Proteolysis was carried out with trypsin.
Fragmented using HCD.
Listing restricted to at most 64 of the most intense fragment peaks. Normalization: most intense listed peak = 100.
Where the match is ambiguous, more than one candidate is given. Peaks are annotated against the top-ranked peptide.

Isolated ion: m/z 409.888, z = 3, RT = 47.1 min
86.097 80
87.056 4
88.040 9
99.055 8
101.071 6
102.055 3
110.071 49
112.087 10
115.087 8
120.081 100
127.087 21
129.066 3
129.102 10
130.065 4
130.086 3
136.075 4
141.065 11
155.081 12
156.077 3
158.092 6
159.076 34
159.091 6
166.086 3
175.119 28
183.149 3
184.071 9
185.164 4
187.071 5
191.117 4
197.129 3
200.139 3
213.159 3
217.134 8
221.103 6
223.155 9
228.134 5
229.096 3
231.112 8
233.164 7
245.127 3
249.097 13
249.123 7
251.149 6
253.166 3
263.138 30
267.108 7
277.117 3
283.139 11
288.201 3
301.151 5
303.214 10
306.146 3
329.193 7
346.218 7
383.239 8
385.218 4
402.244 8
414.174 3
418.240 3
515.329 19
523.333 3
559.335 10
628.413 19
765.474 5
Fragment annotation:
- immonium L/I, 86.097
- immonium N, 87.056
- a(1), 88.040
- immonium E, 102.055
- immonium H, 110.071
- immonium R-NH3, 112.087
- immonium F, 120.081
- y(1)-NH3, 158.092
- a(2), 159.076
- y(1), 175.119
- b(2), 187.071
- int(IN-CO), 200.139
- int(HL-CO), 223.155
- int(IN), 228.134
- int(EH-H2O), 249.097
- int(FE-CO), 249.123
- int(HL), 251.149
- int(EH), 267.108
- int(FE), 277.117
- y(2), 288.201
- a(3), 306.146
- y(6)++, 383.239
- y(3)-NH3, 385.218
- y(3), 402.244
- int(FEH), 414.174
- y(4), 515.329
- y(5), 628.413
- y(6), 765.474
Match: DAFEHLINLR - almost certain, 99%
Modified residues: none
Calculated mass: 1226.6408 Da
Bonds covered: 7 of 9
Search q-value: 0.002
Precursor neutral mass: 1226.642 Da